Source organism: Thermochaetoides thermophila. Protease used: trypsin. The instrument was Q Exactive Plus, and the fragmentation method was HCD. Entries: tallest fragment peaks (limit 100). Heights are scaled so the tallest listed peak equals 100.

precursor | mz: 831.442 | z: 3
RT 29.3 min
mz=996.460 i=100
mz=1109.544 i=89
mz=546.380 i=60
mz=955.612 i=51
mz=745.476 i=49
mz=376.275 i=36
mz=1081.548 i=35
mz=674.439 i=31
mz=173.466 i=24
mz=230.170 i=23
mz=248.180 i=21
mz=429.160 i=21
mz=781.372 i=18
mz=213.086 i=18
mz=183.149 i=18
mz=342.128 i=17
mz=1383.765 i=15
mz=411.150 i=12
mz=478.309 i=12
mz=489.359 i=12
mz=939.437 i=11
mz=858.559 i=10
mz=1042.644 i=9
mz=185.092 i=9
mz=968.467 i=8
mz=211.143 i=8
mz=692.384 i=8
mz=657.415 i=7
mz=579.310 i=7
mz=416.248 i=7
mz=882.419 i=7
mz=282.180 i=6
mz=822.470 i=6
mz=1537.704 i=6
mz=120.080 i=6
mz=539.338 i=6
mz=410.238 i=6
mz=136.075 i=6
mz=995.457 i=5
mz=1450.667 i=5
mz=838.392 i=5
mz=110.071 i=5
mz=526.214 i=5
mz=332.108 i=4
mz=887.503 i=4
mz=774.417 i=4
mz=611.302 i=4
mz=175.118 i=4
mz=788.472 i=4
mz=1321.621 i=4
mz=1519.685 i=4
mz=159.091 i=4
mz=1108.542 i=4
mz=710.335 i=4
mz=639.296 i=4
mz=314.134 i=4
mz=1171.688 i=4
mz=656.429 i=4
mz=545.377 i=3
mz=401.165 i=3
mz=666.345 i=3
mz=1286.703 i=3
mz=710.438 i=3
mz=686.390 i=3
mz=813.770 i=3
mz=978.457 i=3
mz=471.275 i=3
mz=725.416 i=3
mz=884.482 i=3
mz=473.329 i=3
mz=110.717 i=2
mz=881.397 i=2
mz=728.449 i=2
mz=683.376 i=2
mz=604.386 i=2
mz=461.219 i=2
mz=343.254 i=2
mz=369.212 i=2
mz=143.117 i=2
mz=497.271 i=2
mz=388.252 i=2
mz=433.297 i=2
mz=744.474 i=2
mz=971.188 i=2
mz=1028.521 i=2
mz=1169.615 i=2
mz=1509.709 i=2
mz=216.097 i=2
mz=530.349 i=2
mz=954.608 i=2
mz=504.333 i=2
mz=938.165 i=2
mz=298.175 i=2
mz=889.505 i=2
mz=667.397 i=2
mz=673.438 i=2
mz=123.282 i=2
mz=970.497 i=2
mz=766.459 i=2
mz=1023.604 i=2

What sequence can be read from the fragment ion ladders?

Charge 3+ and m/z 831.442 put the neutral mass of the precursor at 2491.304 Da.

In the y series, reading runs from the C-terminus and begins at water plus a proton (19.018):
y1 376.275: +357.257 = K(+229.16)
y2 489.359: +113.084 = L/I
y3 546.380: +57.021 = G
y4 674.439: +128.059 = Q
y5 745.476: +71.037 = A
y6 858.559: +113.083 = L/I
y7 955.612: +97.053 = P
y8 1042.644: +87.032 = S
y9 1171.688: +129.044 = E
y10 1286.703: +115.015 = D
y11 1383.765: +97.062 = P
Gap between the last y ion and the whole peptide (MH+): 1108.55 = an unresolved gap

The b ladder begins at 1.007 (a proton) and is read from the N-terminus:
b1 416.248: +415.241 = W with the terminal +229.16
b2 579.310: +163.062 = Y
b3 666.345: +87.035 = S
b4 781.372: +115.027 = D
b5 882.419: +101.047 = T
b6 939.437: +57.018 = G
b7 996.460: +57.023 = G
b8 1109.544: +113.084 = L/I
b10 1321.621: +212.077 = maybe D + P; order not shown
b11 1450.667: +129.046 = E
b12 1537.704: +87.037 = S

The matched peptide is [+229.1629]-WYSDTGGIPDESPIAQGLK[+229.1629], calculated mass 2491.300 Da. The steps do not tell L from I, so the letters chosen there are not shown by the ladders.

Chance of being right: 0.99
Marked peaks: Imm-Y 136.075 | Imm-W 159.091 | internal IP-CO 183.149 | internal SP 185.092 | internal IP 211.143 | internal PD 213.086 | internal TGG 216.097 | intact tag 230.170 | internal PIA 282.180 | internal SPI 298.175 | internal ESP 314.134 | internal DES 332.108 | internal PDE 342.128 | internal SPIA 369.212 | y1 376.275 | a1 388.252 | internal PIAQ 410.238 | b1 416.248 | internal PDES 429.160 | y7(2+) 478.309 | y2 489.359 | internal PDESP 526.214 | y3 546.380 | b2 579.310 | internal PDESPI 639.296 | y4-H2O 656.429 | y4-NH3 657.415 | b3 666.345 | y4 674.439 | y11-H2O(2+) 683.376 | y11(2+) 692.384 | y5-NH3 728.449 | y5 745.476 | b4 781.372 | y6 858.559 | b5 882.419 | b6 939.437 | y7 955.612 | a7 968.467 | b7-H2O 978.457 | b7 996.460 | y8 1042.644 | a8 1081.548 | b8 1109.544 | y9 1171.688 | y10 1286.703 | b10 1321.621 | y11 1383.765 | b11 1450.667 | a12 1509.709 | b12-H2O 1519.685 | b12 1537.704